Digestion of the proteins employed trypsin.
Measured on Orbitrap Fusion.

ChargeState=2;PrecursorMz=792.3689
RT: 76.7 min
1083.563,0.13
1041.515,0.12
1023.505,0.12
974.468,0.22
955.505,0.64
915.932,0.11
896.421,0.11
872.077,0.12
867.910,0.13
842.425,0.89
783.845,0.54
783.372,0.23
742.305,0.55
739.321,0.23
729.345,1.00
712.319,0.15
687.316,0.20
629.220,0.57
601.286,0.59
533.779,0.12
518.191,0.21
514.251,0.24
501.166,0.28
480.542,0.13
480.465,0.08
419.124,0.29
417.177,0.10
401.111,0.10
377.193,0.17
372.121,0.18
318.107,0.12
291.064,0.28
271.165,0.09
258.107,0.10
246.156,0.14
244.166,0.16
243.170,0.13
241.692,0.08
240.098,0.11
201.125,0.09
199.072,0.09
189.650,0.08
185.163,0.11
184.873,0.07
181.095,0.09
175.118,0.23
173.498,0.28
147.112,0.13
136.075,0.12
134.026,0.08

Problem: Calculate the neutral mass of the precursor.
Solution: 1582.723 Da, the result of (m/z minus 1.00728) times 2.

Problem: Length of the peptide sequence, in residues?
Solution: 13 residues in total.

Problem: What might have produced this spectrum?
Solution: {"(-17.03)-QVC(+58.01)EQLIQSHMAR": "high, 99%"}

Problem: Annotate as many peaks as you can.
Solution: y1 = 175.118; int(EQ-H2O) = 240.098; y2 = 246.156; int(EQ) = 258.107; int(C(+58.01)E) = 291.064; b3 = 372.121; y3 = 377.193; int(C(+58.01)EQ-H2O) = 401.111; int(C(+58.01)EQ) = 419.124; b4 = 501.166; y4 = 514.251; int(VC(+58.01)EQ) = 518.191; y9-NH3++ = 533.779; y5 = 601.286; b5 = 629.220; y11++ = 687.316; y6-NH3 = 712.319; y6 = 729.345; b6 = 742.305; prec-H2O++ = 783.372; prec-NH3++ = 783.845; y7 = 842.425; y8 = 955.505; y9 = 1083.563

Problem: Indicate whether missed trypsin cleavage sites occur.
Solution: Count: 0.

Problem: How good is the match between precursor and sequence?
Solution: Theoretical m/z 792.3689; mass error 0.0 ppm.

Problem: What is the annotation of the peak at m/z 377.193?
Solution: The identity of the m/z 377.193 peak is y3: the last 3 residues (MAR), charge 1+.